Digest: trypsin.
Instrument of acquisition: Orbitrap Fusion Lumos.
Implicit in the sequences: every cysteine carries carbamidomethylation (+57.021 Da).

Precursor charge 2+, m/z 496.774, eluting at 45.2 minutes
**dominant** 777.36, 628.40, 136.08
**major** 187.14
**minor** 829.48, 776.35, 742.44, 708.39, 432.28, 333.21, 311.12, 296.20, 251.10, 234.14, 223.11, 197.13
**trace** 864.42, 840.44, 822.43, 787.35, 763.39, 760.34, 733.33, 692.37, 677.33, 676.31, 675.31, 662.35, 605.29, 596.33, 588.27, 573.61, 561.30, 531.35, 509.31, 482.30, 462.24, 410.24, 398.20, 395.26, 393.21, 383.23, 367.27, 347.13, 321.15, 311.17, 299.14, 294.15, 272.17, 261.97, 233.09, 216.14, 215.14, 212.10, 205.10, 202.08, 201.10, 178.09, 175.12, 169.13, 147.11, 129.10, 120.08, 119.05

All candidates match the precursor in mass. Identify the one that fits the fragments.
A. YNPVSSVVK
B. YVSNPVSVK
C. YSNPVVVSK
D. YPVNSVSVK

Option: C; peptide: YSNPVVVSK. b and y ion matches: 3 for A, 4 for B, 9 for C and 4 for D.

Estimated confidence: high, 99%
Peaks accounted for:
* 147.11 = y1
* 234.14 = y2
* 333.21 = y3
* 432.28 = y4
* 531.35 = y5
* 628.40 = y6
* 742.44 = y7
* 829.48 = y8
* 251.10 = b2
* 129.10 = y1-H2O
* 233.09 = b2-H2O
* 347.13 = b3-H2O
* 223.11 = a2
* 169.13 = internal-PV-CO
* 197.13 = internal-PV
* 202.08 = internal-SN
* 212.10 = internal-NP
* 296.20 = internal-PVV
* 299.14 = internal-SNP
* 311.17 = internal-NPV
* 395.26 = internal-PVVV
* 398.20 = internal-SNPV
* 410.24 = internal-NPVV
* 136.08 = immonium Y